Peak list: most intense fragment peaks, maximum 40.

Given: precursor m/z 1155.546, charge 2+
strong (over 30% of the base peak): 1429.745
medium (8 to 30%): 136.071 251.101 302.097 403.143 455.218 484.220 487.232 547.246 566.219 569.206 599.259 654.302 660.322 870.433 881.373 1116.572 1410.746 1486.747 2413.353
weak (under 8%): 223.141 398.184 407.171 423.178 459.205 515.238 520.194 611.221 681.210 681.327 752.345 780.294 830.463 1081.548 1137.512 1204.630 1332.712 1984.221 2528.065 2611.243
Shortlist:
* DYTGEDVTPQNFLAVLRGDAE: probable, 90%
Modifications: none
Monoisotopic mass: 2309.0812 Da
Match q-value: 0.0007
Protein match: Legumain (LGMN, Q99538)
Position in protein: 102-122
Species: Homo sapiens
Precursor neutral mass: 2309.077 Da
Stretches of unproven order: D1-E5, N11-L13, A14-V15, R17-E21
Matched peaks: 547.246 -> y5, 660.322 -> y6, 830.463 -> y8, 1204.630 -> y11, 1332.712 -> y12, 1429.745 -> y13, 566.219 -> b5, 681.210 -> b6, 780.294 -> b7, 881.373 -> b8, 251.101 -> a2, 302.097 -> int GED, 403.143 -> int TGED, 487.232 -> int PQNF

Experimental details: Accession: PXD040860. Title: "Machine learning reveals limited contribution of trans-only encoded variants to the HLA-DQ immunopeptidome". The sample was prepared from Homo sapiens. Sample conditions: run type: fraction series; strain: IHW09013; material: HLA-homozygous B lymphoblastoid cells; medium: RPMI with 15% fetal bovine serum and sodium pyruvate; extract: HLA-DQ-bound peptides (SPVL3 antibody affinity eluate); fraction: RP-HPLC fraction 27. The peptides were not produced by a protease digestion step. What were the spectra measured on? TripleTOF 5600.